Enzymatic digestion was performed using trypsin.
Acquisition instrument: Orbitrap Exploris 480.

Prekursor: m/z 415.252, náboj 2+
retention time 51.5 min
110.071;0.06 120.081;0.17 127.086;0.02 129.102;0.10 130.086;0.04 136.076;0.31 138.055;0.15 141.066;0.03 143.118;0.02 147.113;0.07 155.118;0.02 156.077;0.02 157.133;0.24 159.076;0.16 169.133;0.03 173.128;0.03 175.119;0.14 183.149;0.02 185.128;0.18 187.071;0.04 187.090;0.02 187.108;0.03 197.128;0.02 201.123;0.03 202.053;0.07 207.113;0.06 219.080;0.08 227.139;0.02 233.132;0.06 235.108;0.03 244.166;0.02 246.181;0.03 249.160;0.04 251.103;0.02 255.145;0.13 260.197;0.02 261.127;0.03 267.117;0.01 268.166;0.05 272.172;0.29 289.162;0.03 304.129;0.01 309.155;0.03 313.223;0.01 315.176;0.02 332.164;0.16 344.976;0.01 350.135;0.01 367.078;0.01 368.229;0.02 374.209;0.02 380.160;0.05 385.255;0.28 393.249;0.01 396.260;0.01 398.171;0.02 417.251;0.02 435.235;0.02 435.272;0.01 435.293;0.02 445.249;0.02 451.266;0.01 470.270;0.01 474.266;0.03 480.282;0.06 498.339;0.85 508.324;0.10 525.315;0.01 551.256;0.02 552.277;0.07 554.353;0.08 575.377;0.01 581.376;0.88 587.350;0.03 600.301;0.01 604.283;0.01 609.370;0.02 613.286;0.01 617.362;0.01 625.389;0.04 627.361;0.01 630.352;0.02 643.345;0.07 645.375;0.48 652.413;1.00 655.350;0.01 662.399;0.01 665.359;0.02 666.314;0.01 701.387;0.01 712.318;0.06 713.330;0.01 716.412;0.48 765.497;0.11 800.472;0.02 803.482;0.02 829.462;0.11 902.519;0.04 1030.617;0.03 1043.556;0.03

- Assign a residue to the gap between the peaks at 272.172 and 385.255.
  Difference 113.083, in line with leucine or isoleucine (L/I) (residue mass 113.084).

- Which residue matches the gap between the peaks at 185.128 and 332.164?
  The gap is 147.036, which matches methionine (M) with oxidation, residue mass 147.035.

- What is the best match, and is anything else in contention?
  IAM(ox)IIPR
Match confidence: near certain, 99%
Other contenders: none found

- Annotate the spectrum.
    157.13 a2
  175.12 y1
  185.13 b2
  255.15 y2-NH3
  268.17 b3-CH4SO
  272.17 y2
  332.16 b3
  368.23 y3-NH3
  374.21 internal M(ox)II
  385.26 y3
  417.25 a4
  445.25 b4
  498.34 y4
  581.38 y5-CH4SO
  645.38 y5
  652.41 y6-CH4SO
  716.41 y6
Further peaks fit a co-eluting peptide: DAYSFVK (2+, m/z 415.21): y1 147.11, b2 187.07, y2 246.18, b3 350.14, y3 393.25, y4 480.28, y5 643.35